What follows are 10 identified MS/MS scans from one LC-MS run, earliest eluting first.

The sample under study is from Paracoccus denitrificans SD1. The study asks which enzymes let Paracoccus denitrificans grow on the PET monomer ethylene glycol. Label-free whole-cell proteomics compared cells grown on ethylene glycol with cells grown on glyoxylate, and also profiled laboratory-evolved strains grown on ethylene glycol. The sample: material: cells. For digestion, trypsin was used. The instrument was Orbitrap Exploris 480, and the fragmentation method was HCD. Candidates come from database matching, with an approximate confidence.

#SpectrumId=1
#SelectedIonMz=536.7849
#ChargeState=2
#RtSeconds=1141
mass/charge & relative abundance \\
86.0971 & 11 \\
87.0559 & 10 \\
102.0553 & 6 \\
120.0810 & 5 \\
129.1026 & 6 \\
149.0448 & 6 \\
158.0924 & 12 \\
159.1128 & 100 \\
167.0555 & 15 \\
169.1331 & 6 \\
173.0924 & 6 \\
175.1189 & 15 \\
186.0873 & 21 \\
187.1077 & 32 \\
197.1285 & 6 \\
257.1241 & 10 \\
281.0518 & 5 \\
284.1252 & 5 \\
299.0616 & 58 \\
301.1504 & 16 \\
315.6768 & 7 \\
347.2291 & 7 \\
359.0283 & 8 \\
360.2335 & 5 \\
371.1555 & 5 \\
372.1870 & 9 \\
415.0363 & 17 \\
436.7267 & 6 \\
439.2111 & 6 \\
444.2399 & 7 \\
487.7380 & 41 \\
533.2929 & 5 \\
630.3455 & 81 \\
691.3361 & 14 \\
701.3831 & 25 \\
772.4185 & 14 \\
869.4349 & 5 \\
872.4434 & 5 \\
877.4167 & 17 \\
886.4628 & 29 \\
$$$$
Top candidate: SVNAAPGESLK, almost certain, 99%
Theoretical neutral mass: 1071.5560 Da
Precursor mass error: -0.7 ppm
Explained intensity: 63%
Bonds covered: 6 of 10
Protein: propionyl-CoA carboxylase (Pden_3684, A1B8A7)
Order taken from the database: S1-V2, G7-E8, S9-K11
Assignments: y3 = 347.2291; y5 = 533.2929; y6 = 630.3455; y6++ = 315.6768; y7 = 701.3831; y8 = 772.4185; y9 = 886.4628; b2 = 187.1077; b3 = 301.1504; b4 = 372.1870; y1-H2O = 129.1026; y9-NH3 = 869.4349; b3-NH3 = 284.1252; a2 = 159.1128; internal NA-CO = 158.0924; internal NA = 186.0873; internal NAA = 257.1241; internal PGES = 371.1555; L/I immonium = 86.0971; N immonium = 87.0559; E immonium = 102.0553

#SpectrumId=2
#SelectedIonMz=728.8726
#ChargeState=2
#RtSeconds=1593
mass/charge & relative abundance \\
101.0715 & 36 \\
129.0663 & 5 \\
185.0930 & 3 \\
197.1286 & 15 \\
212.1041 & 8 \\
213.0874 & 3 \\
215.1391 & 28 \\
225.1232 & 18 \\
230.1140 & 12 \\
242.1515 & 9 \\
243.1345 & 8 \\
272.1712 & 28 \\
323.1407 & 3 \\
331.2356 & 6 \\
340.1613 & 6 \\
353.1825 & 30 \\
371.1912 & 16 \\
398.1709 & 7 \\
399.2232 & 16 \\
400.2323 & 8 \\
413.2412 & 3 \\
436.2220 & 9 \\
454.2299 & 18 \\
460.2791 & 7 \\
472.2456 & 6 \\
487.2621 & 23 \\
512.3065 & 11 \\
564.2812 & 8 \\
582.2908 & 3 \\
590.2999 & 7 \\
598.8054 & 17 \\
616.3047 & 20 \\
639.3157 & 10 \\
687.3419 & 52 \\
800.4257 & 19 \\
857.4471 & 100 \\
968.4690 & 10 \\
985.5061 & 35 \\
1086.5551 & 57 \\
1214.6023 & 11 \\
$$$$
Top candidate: ELQTQGLAESQPR, almost certain, 99%
Theoretical neutral mass: 1455.7318 Da
Precursor mass error: -0.8 ppm
Explained intensity: 84%
Bonds covered: 10 of 12
Protein: Transcriptional regulator, GntR family (Pden_1431, A1B1Y8)
Order taken from the database: E1-L2, P12-R13
Assignments: y2 = 272.1712; y3 = 400.2323; y4 = 487.2621; y5 = 616.3047; y6 = 687.3419; y7 = 800.4257; y8 = 857.4471; y9 = 985.5061; y10 = 1086.5551; y11 = 1214.6023; b2 = 243.1345; b3 = 371.1912; b4 = 472.2456; y9-NH3 = 968.4690; y11-H2O++ = 598.8054; b2-H2O = 225.1232; b3-H2O = 353.1825; b4-H2O = 454.2299; b5-H2O = 582.2908; b6-H2O = 639.3157; a2 = 215.1391; internal QT-H2O = 212.1041; internal QT = 230.1140; internal LQ = 242.1515; Q immonium = 101.0715

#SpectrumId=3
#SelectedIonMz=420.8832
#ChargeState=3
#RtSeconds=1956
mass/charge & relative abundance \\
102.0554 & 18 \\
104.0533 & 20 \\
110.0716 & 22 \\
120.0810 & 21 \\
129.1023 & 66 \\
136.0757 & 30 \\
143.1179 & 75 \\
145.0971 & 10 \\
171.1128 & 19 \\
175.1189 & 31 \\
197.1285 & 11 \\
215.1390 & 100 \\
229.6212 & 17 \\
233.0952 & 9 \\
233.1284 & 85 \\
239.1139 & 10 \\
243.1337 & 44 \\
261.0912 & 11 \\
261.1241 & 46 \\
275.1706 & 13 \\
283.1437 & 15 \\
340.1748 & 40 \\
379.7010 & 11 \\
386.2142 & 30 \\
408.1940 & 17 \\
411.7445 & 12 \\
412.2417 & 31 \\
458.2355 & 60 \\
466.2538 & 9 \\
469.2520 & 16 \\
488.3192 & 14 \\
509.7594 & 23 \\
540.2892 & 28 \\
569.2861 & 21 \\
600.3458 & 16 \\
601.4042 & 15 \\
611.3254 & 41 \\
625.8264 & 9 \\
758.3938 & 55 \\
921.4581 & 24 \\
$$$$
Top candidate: LEPYFAAGHAGK, almost certain, 99%
Theoretical neutral mass: 1259.6299 Da
Precursor mass error: -1.7 ppm
Explained intensity: 50%
Bonds covered: 7 of 11
Protein: Uncharacterized protein (Pden_2758, A1B5P8)
Order taken from the database: L1-E2, G8-H9, A10-K12
Assignments: y3 = 275.1706; y5 = 469.2520; y6 = 540.2892; y7 = 611.3254; y8 = 758.3938; y8++ = 379.7010; y9 = 921.4581; y10++ = 509.7594; y10+++ = 340.1748; b2 = 243.1337; y1-H2O = 129.1023; a2 = 215.1390; internal PYF = 408.1940; E immonium = 102.0554; H immonium = 110.0716; F immonium = 120.0810; Y immonium = 136.0757

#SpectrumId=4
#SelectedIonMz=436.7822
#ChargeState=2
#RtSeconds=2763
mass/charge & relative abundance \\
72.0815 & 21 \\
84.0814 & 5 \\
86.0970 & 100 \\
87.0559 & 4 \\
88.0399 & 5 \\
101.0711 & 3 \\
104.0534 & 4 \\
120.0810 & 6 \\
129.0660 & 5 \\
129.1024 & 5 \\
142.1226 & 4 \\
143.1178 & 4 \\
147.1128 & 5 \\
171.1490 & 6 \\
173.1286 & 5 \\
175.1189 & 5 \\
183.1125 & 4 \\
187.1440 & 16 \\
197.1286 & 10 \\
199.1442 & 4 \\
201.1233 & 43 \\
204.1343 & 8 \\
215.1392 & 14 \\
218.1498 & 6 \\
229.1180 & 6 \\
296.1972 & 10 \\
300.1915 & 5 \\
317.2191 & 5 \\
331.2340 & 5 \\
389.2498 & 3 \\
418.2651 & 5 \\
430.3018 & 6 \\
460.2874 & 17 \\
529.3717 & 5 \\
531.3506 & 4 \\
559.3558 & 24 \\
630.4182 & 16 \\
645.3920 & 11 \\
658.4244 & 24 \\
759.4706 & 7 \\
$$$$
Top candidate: LTVVALTR, almost certain, 99%
Theoretical neutral mass: 871.5491 Da
Precursor mass error: +0.9 ppm
Explained intensity: 71%
Bonds covered: 6 of 7
Protein: SRPBCC family protein (Pden_1810, A1B313)
Order taken from the database: L6-T7
Assignments: y1 = 175.1189; y3 = 389.2498; y4 = 460.2874; y5 = 559.3558; y6 = 658.4244; y7 = 759.4706; b2 = 215.1392; b2-H2O = 197.1286; b3-H2O = 296.1972; a2 = 187.1440; internal VV-CO = 171.1490; internal TV-CO = 173.1286; internal TV-H2O = 183.1125; internal VV = 199.1442; internal TV = 201.1233; internal TVV = 300.1915; V immonium = 72.0815; L/I immonium = 86.0970
Another precursor seems to contribute: DLNLTIGK, 2+, precursor 437.26. Ions: y1 = 147.1128; y2 = 204.1343; b2 = 229.1180; y3 = 317.2191; y4 = 418.2651; y5 = 531.3506; y6 = 645.3920

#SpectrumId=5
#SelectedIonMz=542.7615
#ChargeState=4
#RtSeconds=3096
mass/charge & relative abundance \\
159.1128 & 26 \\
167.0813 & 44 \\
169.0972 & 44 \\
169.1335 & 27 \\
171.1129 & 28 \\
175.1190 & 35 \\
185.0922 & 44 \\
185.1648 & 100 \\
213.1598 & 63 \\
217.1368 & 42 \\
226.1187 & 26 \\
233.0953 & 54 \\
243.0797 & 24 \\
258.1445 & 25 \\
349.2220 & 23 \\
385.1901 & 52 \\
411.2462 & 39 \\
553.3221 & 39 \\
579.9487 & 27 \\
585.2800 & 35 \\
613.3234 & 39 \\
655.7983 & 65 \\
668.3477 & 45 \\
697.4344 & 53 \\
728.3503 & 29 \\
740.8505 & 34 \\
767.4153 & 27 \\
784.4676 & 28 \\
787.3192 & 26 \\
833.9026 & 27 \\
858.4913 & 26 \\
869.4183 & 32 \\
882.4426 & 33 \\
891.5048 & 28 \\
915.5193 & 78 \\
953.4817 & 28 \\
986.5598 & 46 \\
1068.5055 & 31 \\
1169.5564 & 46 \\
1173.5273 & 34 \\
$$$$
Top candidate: EMGIASVAVHSTADADAMHVR, highly likely, 90%
Theoretical neutral mass: 2167.0150 Da
Precursor mass error: +0.9 ppm
Explained intensity: 30%
Bonds covered: 9 of 20
Protein: Biotin carboxylase (Pden_1271, A1B1I2)
Order taken from the database: E1-I4, S6-V7, A8-V9, S11-A15, A17-M18, H19-V20
Assignments: y1 = 175.1190; y3 = 411.2462; y5 = 613.3234; y6 = 728.3503; y11 = 1173.5273; y12++ = 655.7983; y14++ = 740.8505; y16++ = 833.9026; y17++ = 869.4183; y17+++ = 579.9487; b2-H2O = 243.0797; a2 = 233.0953; internal ASV = 258.1445
Another precursor seems to contribute: IVIMTDADVDGAHIR, 3+, precursor 542.61. Ions: b2 = 213.1598; y5 = 553.3221; y6 = 668.3477; y7 = 767.4153; y8 = 882.4426; y9 = 953.4817; y10 = 1068.5055; y11 = 1169.5564

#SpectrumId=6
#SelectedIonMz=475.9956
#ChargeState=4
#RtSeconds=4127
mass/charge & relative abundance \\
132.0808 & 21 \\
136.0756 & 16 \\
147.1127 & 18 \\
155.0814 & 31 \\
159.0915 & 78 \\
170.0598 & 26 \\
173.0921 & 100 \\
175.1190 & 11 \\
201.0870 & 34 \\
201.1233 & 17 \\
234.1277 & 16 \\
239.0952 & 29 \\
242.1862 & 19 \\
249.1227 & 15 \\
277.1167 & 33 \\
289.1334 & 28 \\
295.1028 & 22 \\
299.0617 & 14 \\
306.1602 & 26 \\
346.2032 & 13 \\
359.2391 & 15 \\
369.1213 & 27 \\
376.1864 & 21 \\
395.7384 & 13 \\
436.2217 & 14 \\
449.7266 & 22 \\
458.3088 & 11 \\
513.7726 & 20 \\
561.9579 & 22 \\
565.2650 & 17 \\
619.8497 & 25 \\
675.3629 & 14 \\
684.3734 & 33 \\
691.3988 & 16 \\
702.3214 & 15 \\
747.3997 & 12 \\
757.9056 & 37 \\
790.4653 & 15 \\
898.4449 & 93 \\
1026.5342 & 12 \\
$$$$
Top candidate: AEWFEVLKPVHESMAK, almost certain, 99%
Theoretical neutral mass: 1899.9553 Da
Precursor mass error: -1.1 ppm
Explained intensity: 62%
Bonds covered: 10 of 15
Protein: TRAP dicarboxylate transporter, DctP subunit (Pden_4122, A1B9J2)
Order taken from the database: A1-E2, V6-L7, P9-V10, S13-A15
Assignments: y1 = 147.1127; y4 = 436.2217; y5 = 565.2650; y6 = 702.3214; y8 = 898.4449; y8++ = 449.7266; y9 = 1026.5342; y9++ = 513.7726; y11++ = 619.8497; y12++ = 684.3734; y13++ = 757.9056; b2 = 201.0870; y2-NH3 = 201.1233; y12-H2O++ = 675.3629; a2 = 173.0921; internal LK = 242.1862; internal FE-CO = 249.1227; internal FE = 277.1167; internal FEV = 376.1864; W immonium = 159.0915

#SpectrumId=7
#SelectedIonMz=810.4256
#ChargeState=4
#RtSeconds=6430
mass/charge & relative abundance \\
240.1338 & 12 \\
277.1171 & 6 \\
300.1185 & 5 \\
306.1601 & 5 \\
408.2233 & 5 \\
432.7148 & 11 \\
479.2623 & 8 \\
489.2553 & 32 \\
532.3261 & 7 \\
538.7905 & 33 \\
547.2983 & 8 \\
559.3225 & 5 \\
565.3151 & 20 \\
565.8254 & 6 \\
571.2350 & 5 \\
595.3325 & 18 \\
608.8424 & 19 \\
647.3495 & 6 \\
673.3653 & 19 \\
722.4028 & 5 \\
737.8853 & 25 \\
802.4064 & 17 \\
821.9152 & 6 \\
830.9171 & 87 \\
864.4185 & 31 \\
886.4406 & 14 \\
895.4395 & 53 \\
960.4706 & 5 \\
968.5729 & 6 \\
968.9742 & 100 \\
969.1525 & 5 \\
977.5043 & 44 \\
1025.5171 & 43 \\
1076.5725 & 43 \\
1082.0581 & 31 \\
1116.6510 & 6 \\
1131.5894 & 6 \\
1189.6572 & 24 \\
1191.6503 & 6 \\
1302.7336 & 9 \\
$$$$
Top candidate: AVHGSLPSDLVLLFEGEEESGSPSLRPFLR, highly likely, 90%
Theoretical neutral mass: 3237.6670 Da
Precursor mass error: +1.9 ppm
Explained intensity: 90%
Bonds covered: 13 of 29
Protein: Peptidase M20 (Pden_1823, A1B326)
Order taken from the database: A1-L6, P7-D9, S20-R26, P27-R30
Assignments: y4 = 532.3261; y11++ = 608.8424; y12++ = 673.3653; y13++ = 737.8853; y14++ = 802.4064; y15++ = 830.9171; y16++ = 895.4395; y17++ = 968.9742; y18++ = 1025.5171; y19++ = 1082.0581; y20++ = 1131.5894; b6 = 565.3151; b9 = 864.4185; b9++ = 432.7148; b10 = 977.5043; b10++ = 489.2553; b11 = 1076.5725; b11++ = 538.7905; b12 = 1189.6572; b12++ = 595.3325; b13 = 1302.7336; y8-NH3 = 968.5729; y15-H2O++ = 821.9152; y16-H2O++ = 886.4406; b6-H2O = 547.2983; internal FE = 277.1171; internal PSD = 300.1185

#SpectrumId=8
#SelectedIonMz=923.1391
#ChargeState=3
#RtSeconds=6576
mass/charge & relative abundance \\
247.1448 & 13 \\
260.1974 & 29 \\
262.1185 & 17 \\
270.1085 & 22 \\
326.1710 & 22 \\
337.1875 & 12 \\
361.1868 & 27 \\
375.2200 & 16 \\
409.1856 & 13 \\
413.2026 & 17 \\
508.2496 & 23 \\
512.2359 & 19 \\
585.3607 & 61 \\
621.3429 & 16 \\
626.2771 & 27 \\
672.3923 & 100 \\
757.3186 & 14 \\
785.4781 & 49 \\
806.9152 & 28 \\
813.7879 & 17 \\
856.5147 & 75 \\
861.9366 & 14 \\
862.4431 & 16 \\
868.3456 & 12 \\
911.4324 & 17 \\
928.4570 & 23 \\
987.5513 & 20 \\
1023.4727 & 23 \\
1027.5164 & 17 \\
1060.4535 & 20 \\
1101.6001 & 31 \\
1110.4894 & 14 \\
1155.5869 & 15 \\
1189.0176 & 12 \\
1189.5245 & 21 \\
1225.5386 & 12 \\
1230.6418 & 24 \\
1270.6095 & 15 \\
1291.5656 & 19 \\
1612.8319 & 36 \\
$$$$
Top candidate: VFNFLSGYVQPDGLENMAISPIDLK, almost certain, 99%
Theoretical neutral mass: 2766.3939 Da
Precursor mass error: +0.6 ppm
Explained intensity: 80%
Bonds covered: 16 of 24
Order taken from the database: V1-F2, S6-Y8, P11-L14, P21-I22, L24-K25
Assignments: y2 = 260.1974; y3 = 375.2200; y5 = 585.3607; y6 = 672.3923; y7 = 785.4781; y8 = 856.5147; y9 = 987.5513; y10 = 1101.6001; y11 = 1230.6418; y15 = 1612.8319; y15++ = 806.9152; b2 = 247.1448; b3 = 361.1868; b4 = 508.2496; b5 = 621.3429; b8 = 928.4570; b9 = 1027.5164; b10 = 1155.5869; y16-H2O++ = 861.9366; y16-NH3++ = 862.4431; b8-NH3 = 911.4324; internal FN = 262.1185; internal PDG = 270.1085; internal PID = 326.1710; internal FNF = 409.1856; internal SPID = 413.2026; internal PDGLE = 512.2359; internal PDGLEN = 626.2771

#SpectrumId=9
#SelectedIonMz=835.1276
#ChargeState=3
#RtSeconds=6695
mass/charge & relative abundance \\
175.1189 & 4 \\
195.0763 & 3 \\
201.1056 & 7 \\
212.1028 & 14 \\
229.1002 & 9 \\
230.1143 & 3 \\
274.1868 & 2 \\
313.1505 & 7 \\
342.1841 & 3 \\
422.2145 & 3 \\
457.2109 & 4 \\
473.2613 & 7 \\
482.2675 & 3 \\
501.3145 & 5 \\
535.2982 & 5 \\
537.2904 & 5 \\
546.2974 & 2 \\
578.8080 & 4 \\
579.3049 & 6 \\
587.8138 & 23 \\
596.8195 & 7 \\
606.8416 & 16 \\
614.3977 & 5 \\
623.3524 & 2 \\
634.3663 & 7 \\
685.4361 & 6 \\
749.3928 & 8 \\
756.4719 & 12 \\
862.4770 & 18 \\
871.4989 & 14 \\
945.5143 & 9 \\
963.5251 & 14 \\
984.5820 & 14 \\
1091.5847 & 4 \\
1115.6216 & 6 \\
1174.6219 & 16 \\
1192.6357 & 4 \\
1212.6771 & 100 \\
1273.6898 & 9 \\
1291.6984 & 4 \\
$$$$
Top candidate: NGIHIVDLTQTVPMLDAALQVVR, almost certain, 99%
Theoretical neutral mass: 2502.3628 Da
Precursor mass error: -0.7 ppm
Explained intensity: 94%
Bonds covered: 18 of 22
Protein: Small ribosomal subunit protein uS2 (rpsB, A1B8E9)
Order taken from the database: N1-H4, Q20-V21
Assignments: y1 = 175.1189; y2 = 274.1868; y4 = 501.3145; y5 = 614.3977; y6 = 685.4361; y7 = 756.4719; y8 = 871.4989; y9 = 984.5820; y10 = 1115.6216; y11 = 1212.6771; y11++ = 606.8416; b4 = 422.2145; b5 = 535.2982; b6 = 634.3663; b7 = 749.3928; b8 = 862.4770; b9 = 963.5251; b9++ = 482.2675; b10 = 1091.5847; b10++ = 546.2974; b11 = 1192.6357; b11++ = 596.8195; b12 = 1291.6984; b9-H2O = 945.5143; b9-H2O++ = 473.2613; b10-H2O++ = 537.2904; b11-H2O = 1174.6219; b11-H2O++ = 587.8138; b12-H2O = 1273.6898; internal PM-CO = 201.1056; internal TQ-H2O = 212.1028; internal PM = 229.1002; internal TQ = 230.1143; internal PML = 342.1841; internal PMLD = 457.2109

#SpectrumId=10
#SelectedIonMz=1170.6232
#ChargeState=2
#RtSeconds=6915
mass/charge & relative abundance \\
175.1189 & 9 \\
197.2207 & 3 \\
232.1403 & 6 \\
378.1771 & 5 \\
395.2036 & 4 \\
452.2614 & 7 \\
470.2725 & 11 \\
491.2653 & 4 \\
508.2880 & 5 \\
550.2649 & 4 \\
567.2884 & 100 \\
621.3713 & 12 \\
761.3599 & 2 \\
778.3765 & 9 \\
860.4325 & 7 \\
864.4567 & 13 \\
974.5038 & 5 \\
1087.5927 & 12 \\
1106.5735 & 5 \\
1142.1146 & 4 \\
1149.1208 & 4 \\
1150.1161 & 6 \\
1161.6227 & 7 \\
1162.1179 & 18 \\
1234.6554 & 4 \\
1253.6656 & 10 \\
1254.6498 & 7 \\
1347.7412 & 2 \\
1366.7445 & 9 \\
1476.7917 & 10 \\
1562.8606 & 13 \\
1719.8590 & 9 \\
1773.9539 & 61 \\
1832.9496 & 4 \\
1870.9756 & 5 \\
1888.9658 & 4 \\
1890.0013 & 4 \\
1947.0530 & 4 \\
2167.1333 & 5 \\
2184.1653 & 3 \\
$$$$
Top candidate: (-17.03)-QAIRDPNPVIFLENEILYGR, almost certain, 99%
Theoretical neutral mass: 2339.2274 Da
Precursor mass error: +1.9 ppm
Explained intensity: 85%
Bonds covered: 13 of 19
Protein: Pyruvate dehydrogenase E1 component subunit beta (Pden_3891, A1B8W3)
Order taken from the database: Q1-R4, P6-N7, P8-V9, N14-E15
Assignments: y1 = 175.1189; y2 = 232.1403; y3 = 395.2036; y4 = 508.2880; y5 = 621.3713; y7 = 864.4567; y9 = 1106.5735; y11 = 1366.7445; y13 = 1562.8606; y15 = 1773.9539; y16 = 1888.9658; b4 = 452.2614; b5 = 567.2884; b7 = 778.3765; b9 = 974.5038; b10 = 1087.5927; b11 = 1234.6554; b12 = 1347.7412; b13 = 1476.7917; b15 = 1719.8590; b15++ = 860.4325; b16 = 1832.9496; y3-NH3 = 378.1771; y4-NH3 = 491.2653; y16-H2O = 1870.9756; b5-NH3 = 550.2649; b7-NH3 = 761.3599; parent-H2O++ = 1161.6227; parent-NH3++ = 1162.1179